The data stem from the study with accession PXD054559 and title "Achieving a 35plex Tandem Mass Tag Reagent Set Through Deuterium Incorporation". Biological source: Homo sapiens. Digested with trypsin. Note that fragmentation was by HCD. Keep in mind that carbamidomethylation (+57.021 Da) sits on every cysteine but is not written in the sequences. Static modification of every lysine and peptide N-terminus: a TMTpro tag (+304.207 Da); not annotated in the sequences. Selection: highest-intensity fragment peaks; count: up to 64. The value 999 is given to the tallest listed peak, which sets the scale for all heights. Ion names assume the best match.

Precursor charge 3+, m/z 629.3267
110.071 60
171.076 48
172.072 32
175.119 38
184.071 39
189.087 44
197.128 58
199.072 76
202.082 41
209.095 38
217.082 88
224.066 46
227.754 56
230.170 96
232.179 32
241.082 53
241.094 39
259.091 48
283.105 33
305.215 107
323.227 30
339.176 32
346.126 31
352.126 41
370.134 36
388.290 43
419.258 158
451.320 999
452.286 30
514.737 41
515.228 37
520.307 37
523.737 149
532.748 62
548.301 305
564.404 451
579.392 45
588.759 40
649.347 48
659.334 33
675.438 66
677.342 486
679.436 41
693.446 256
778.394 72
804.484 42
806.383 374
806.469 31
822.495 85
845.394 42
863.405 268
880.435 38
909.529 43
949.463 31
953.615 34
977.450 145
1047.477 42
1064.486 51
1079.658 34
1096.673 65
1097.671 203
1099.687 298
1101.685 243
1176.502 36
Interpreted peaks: {"y1 +K": 451.320, "y2 +I": 564.404, "y3 +E": 693.446, "y4 +E": 822.495, "y5 +S": 909.529, "b1 +N": 419.258, "b2 +E": 548.301, "b3 +E": 677.342, "b4 +E": 806.383, "b5 +G": 863.405, "b6 +N": 977.450, "b7 +S": 1064.486, "y3-H2O": 675.438, "y4-H2O": 804.484, "b3-H2O": 659.334, "b5-H2O": 845.394, "b8-NH3": 1176.502, "a2": 520.307, "a3": 649.347, "a4": 778.394, "internal GN": 172.072, "internal NS-H2O": 184.071, "internal SE-CO": 189.087, "internal SE-H2O": 199.072, "internal NS": 202.082, "internal SE": 217.082, "internal EE-H2O": 241.082, "internal EE": 259.091, "internal SEE": 346.126, "whole tag": 305.215}
Potential peptides:
1. NEEEGNSEEIK, probability 99%
Modifications: only the fixed ones
Formula: C66[13C]14H130N16[15N]4O31
Calculated monoisotopic mass: 1884.9562 Da
Cleavages seen: 10 of 10
Protein: CAAX prenyl protease 1 homolog (ZMPSTE24, O75844)
Precursor neutral mass: 1884.958 Da